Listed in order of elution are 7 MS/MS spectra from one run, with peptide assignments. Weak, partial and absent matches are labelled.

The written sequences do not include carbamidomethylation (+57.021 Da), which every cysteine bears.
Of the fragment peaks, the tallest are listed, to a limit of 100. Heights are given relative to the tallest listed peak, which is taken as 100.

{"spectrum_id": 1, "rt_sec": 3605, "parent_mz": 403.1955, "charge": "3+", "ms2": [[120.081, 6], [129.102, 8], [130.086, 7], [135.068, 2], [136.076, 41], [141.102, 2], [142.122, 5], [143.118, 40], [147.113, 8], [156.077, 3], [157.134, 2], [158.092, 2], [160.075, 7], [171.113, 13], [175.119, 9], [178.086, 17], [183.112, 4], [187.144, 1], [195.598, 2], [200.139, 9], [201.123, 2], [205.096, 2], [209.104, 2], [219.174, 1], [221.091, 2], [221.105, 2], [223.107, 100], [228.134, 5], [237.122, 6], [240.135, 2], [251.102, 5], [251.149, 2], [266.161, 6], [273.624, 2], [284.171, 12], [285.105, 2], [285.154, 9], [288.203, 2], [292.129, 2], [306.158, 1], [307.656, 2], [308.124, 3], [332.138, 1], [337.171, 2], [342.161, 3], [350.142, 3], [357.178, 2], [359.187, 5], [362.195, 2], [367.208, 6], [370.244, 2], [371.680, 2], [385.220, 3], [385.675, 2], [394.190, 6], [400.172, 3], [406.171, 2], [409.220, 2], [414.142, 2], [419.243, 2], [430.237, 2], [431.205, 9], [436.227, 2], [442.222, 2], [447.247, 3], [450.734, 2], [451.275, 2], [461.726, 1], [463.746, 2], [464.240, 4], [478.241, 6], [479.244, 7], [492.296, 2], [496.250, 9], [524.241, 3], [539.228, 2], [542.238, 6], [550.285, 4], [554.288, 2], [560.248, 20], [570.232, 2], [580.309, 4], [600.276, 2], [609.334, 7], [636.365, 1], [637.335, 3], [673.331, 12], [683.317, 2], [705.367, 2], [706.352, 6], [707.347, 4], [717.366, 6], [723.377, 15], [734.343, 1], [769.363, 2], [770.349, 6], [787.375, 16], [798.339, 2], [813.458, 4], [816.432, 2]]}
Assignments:
y1: 147.113
y2: 284.171
y3: 431.205
y4: 560.248
y5: 673.331
y5^2: 337.171
y6: 787.375
y6^2: 394.190
y7^2: 450.734
y8^2: 479.244
b2: 251.102
b3: 308.124
y1-H2O: 129.102
y1-NH3: 130.086
y2-H2O: 266.161
y3-CH4SO: 367.208
y4-CH4SO: 496.250
y4-H2O: 542.238
y5-CH4SO: 609.334
y6-CH4SO: 723.377
y6-H2O: 769.363
y6-NH3: 770.349
y6-NH3^2: 385.675
y7-NH3^2: 442.222
y8-CH4SO^2: 447.247
a2: 223.107
int. GL-CO: 143.118
int. GL: 171.113
int. LN-CO: 200.139
int. YG: 221.091
int. LN: 228.134
int. GLN: 285.154
int. NIE: 357.178
int. EM[Oxidation]H: 414.142
imm(Y): 136.076
Sequence: SYGLNIEM[Oxidation]HK
Est. probability: 99%
Chemical formula: C52H82N14O17S

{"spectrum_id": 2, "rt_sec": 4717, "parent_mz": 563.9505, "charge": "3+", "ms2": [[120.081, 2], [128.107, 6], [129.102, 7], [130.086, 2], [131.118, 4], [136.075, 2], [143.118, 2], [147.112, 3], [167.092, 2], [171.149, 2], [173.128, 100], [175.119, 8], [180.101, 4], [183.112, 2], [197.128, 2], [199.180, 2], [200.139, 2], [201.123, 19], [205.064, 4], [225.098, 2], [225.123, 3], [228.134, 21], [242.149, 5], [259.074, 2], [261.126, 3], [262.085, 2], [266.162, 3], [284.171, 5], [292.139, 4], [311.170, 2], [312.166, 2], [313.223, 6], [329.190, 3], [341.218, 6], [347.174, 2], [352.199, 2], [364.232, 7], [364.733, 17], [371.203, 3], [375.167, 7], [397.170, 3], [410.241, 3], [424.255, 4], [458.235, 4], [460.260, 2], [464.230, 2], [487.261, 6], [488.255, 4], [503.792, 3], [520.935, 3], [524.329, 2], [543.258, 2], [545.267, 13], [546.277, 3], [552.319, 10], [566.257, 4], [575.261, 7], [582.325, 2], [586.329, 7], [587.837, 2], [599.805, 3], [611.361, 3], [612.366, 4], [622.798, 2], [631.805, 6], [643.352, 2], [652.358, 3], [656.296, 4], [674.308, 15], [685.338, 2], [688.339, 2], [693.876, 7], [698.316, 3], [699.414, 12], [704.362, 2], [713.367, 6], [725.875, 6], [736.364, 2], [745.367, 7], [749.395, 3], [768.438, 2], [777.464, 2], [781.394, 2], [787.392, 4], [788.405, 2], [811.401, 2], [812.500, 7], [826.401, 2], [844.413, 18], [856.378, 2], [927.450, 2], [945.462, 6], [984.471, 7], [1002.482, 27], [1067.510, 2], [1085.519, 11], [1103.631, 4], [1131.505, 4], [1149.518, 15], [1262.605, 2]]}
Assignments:
y1: 147.112
y2: 284.171
y3: 371.203
y4: 458.235
y5: 545.267
y6: 674.308
y7: 787.392
y8: 844.413
y9: 945.462
y10: 1002.482
y11: 1149.518
y11^2: 575.261
y12: 1262.605
y12^2: 631.805
y15^2: 745.367
b2: 201.123
y1-H2O: 129.102
y1-NH3: 130.086
y2-H2O: 266.162
y6-H2O: 656.296
y8-H2O: 826.401
y9-H2O: 927.450
y9-H2O^2: 464.230
y10-H2O: 984.471
y11-CH4SO: 1085.519
y11-H2O: 1131.505
y11-H2O^2: 566.257
y12-CH4SO^2: 599.805
y12-H2O^2: 622.798
y15-CH4SO^2: 713.367
y15-H2O^2: 736.364
b2-H2O: 183.112
b5-H2O: 410.241
a2: 173.128
int. M[Oxidation]G: 205.064
int. SH: 225.098
int. GGL: 228.134
int. IM[Oxidation]: 261.126
int. GGLI: 341.218
Sequence: TVGGLIM[Oxidation]GTGIESSSHK
Est. probability: 99%
Chemical formula: C70H120N20O26S

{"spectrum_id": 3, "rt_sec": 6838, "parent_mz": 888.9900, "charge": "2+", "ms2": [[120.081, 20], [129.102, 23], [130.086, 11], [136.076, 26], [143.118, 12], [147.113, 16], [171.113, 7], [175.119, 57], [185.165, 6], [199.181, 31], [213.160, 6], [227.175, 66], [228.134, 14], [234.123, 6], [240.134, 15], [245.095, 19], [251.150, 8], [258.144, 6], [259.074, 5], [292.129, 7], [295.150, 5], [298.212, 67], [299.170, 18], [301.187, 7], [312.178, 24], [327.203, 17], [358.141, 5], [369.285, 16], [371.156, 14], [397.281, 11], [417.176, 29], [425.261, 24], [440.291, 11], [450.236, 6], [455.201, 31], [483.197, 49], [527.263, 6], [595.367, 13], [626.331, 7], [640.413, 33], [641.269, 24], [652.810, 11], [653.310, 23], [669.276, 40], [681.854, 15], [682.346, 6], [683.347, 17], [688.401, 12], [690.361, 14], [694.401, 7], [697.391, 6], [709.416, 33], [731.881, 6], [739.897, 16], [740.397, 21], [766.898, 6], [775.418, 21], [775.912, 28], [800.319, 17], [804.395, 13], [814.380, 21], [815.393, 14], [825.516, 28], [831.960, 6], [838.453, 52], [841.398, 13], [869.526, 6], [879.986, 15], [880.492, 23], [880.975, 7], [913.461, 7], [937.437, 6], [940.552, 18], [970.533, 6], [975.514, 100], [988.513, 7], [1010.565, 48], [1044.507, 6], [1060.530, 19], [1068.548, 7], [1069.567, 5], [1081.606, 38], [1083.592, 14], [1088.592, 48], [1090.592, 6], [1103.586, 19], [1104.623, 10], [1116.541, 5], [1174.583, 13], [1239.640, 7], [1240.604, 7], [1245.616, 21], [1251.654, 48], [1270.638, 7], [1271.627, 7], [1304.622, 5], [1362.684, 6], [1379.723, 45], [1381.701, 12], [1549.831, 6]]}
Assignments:
y1: 175.119
y2: 312.178
y3: 425.261
y5: 595.367
y6: 709.416
y7: 838.453
y8: 975.514
y9: 1088.592
y10: 1251.654
y10^2: 626.331
y11: 1379.723
y11^2: 690.361
y12^2: 739.897
y13: 1549.831
y13^2: 775.418
y14^2: 831.960
b2: 227.175
b3: 298.212
b4: 397.281
b6: 688.401
y2-NH3: 295.150
y11-NH3: 1362.684
y11-NH3^2: 681.854
y13-NH3^2: 766.898
a2: 199.181
a4: 369.285
prec-NH3^2: 879.986
int. AV-CO: 143.118
int. AV: 171.113
int. VQ: 228.134
int. LH: 251.150
int. QY: 292.129
int. AVQ: 299.170
imm(Y): 136.076
y12^2 iso1: 740.397
y13^2 iso1: 775.912
prec-NH3^2 iso1: 880.492
Sequence: LLAVQYLHENGIIHR picked at isotope +1
Est. probability: 90%
Chemical formula: C81H130N24O21

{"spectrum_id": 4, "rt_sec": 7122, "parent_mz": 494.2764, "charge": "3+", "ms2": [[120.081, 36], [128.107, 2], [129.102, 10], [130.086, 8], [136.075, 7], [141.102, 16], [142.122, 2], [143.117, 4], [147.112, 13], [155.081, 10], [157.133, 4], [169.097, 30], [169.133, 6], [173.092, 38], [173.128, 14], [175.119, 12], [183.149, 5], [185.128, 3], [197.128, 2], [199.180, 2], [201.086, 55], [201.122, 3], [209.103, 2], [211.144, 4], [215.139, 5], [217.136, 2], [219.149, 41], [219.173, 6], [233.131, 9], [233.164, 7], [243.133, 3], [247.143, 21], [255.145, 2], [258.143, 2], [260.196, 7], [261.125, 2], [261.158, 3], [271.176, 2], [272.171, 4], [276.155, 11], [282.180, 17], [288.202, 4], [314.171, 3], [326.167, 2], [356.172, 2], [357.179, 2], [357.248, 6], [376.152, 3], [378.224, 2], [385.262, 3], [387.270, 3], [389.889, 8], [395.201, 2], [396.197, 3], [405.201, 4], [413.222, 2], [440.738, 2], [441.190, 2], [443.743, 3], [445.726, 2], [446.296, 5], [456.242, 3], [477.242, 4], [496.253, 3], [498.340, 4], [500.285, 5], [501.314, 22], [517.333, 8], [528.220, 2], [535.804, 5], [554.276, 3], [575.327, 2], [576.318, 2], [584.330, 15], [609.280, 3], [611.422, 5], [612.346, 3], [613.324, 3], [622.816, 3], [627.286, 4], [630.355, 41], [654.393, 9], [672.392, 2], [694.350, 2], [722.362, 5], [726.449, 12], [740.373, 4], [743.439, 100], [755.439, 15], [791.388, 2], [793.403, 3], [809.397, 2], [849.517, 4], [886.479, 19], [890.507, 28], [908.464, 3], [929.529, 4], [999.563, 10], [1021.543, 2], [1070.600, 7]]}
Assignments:
y1: 147.112
y2: 260.196
y4: 446.296
y5: 517.333
y6: 654.393
y7: 755.439
y7^2: 378.224
y8: 886.479
y8^2: 443.743
y9: 999.563
y9^2: 500.285
y10: 1070.600
y10^2: 535.804
y11^2: 584.330
y11^3: 389.889
b2: 201.086
b3: 314.171
y1-H2O: 129.102
y1-NH3: 130.086
y4-NH3^2: 215.139
y11-H2O^2: 575.327
a2: 173.092
int. ASV: 258.143
int. LPA: 282.180
int. HASV: 395.201
int. PAIM: 413.222
int. MTHA: 441.190
Sequence: AELPAIMTHASVLK
Est. probability: 99%
Chemical formula: C66H113N17O19S

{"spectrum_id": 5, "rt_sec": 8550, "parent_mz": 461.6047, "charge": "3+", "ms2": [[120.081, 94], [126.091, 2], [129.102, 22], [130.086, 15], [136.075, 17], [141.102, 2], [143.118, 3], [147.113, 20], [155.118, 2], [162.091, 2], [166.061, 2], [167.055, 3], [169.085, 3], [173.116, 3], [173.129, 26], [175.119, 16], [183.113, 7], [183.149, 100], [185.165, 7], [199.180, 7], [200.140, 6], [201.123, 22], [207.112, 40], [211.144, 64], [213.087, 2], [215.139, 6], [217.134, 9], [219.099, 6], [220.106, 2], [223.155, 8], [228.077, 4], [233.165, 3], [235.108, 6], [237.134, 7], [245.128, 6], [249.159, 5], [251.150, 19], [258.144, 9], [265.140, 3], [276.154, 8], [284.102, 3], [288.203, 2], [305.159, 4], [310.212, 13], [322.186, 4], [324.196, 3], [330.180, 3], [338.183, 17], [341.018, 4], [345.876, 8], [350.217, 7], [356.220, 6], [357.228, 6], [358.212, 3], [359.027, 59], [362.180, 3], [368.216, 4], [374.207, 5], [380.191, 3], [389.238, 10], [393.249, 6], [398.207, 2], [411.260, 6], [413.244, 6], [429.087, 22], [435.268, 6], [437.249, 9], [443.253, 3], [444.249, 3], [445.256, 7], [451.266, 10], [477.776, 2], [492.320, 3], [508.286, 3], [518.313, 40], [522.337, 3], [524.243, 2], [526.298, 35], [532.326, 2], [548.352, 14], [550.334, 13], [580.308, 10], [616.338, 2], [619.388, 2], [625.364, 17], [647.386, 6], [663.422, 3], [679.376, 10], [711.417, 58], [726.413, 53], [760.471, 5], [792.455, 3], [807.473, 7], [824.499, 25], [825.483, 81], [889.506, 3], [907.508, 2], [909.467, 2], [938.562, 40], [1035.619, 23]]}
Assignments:
y1: 147.113
y2: 276.154
y3: 389.238
y4: 526.298
y5: 625.364
y6: 726.413
y7: 825.483
y7^2: 413.244
y8: 938.562
y9: 1035.619
y9^2: 518.313
y9^3: 345.876
b2: 201.123
y1-H2O: 129.102
y1-NH3: 130.086
y2-H2O: 258.144
y4-H2O: 508.286
y7-H2O: 807.473
b2-H2O: 183.113
b3-H2O: 330.180
a2: 173.129
int. PLV: 310.212
int. TVH: 338.183
int. VHL: 350.217
int. FPL: 358.212
int. HLE-H2O: 362.180
int. HLE: 380.191
int. PLVT: 411.260
int. VTVH: 437.249
int. TVHL: 451.266
int. PLVTVH: 647.386
imm(F): 120.081
Sequence: ISFPLVTVHLEK
Est. probability: 99%
Chemical formula: C66H107N15O17

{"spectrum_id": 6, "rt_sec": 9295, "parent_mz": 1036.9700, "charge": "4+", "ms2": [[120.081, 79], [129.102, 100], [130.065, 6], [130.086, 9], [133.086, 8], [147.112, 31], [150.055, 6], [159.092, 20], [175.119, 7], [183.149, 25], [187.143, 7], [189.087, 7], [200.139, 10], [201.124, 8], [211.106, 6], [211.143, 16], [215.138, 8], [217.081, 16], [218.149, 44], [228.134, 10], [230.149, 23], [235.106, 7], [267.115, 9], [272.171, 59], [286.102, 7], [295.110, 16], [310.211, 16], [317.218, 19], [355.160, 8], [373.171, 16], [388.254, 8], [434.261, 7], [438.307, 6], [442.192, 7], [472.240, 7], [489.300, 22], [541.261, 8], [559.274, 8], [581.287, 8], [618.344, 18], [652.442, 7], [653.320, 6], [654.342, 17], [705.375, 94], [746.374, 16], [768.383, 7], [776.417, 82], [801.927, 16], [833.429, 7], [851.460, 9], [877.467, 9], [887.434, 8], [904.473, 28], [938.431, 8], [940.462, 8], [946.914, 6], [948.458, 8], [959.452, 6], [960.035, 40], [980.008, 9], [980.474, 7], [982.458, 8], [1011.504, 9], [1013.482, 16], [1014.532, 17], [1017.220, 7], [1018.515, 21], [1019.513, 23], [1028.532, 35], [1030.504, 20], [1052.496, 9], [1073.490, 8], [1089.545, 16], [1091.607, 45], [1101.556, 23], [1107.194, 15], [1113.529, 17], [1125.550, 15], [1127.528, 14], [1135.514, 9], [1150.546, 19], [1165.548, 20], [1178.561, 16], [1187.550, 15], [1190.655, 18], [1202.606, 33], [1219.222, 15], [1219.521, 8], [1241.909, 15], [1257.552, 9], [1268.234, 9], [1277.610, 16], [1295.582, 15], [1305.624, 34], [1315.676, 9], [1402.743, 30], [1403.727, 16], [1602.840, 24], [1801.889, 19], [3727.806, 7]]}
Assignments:
y1: 147.112
y2: 218.149
y3: 317.218
y4: 388.254
y5: 489.300
y6: 618.344
y7: 705.375
y8: 776.417
y9: 904.473
y10: 1018.515
y11: 1089.545
y19^2: 959.452
y21^2: 1073.490
b4: 438.307
b33^3: 1219.521
y1-H2O: 129.102
y1-NH3: 130.086
y2-H2O: 200.139
y2-NH3: 201.124
y9-NH3: 887.434
b4-NH3^2: 211.143
int. PIV: 310.211
imm(F): 120.081
imm(W): 159.092
y10 iso1: 1019.513
Sequence: KPIVCWCIGTCATMFSSEVQFGHAGACANQASETAVAK
Est. probability: 90%
Chemical formula: C176H274N50O56S5

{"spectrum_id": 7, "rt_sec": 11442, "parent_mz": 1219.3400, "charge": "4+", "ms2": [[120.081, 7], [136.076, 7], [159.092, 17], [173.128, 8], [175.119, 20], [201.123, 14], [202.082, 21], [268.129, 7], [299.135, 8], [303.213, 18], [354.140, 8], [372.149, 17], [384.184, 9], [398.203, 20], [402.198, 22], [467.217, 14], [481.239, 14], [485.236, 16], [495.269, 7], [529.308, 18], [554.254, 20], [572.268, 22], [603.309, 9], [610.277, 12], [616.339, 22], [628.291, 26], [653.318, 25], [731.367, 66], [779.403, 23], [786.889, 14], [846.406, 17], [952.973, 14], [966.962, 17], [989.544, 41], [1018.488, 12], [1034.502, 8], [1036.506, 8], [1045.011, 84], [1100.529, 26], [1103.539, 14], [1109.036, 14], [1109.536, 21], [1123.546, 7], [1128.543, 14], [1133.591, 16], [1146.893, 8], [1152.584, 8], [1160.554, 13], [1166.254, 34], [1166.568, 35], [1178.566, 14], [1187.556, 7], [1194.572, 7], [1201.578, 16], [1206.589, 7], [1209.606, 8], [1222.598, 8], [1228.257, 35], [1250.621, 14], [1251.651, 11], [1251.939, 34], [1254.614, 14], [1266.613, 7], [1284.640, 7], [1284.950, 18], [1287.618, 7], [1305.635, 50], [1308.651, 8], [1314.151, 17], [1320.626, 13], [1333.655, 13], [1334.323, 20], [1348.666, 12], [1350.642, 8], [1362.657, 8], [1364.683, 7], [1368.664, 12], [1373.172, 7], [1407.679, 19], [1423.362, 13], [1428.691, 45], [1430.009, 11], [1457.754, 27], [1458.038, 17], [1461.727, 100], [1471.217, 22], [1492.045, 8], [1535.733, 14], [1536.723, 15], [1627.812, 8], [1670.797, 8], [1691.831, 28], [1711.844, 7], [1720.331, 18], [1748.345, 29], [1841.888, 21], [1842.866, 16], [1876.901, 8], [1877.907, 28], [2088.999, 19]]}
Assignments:
y28^3: 1166.254
b32^3: 1334.323
y5-NH3^2: 299.135
b2-H2O: 268.129
imm(F): 120.081
imm(Y): 136.076
Sequence: [Carbamyl]-ELESNYQITQEVKKGLELILREERECKKHFNDMEEHSNK
Est. probability: 60%
Not ruled out: something else 40%

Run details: The sample comes from Homo sapiens. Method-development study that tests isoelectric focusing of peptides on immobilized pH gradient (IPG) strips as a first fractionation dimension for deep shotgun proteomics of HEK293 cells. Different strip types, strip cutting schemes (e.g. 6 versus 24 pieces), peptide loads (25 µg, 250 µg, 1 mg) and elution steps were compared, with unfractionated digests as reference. Sample conditions: run type: fraction series; strain: HEK293; material: cells; dose: 250 µg peptide; fraction: 06. The fragments were produced by HCD.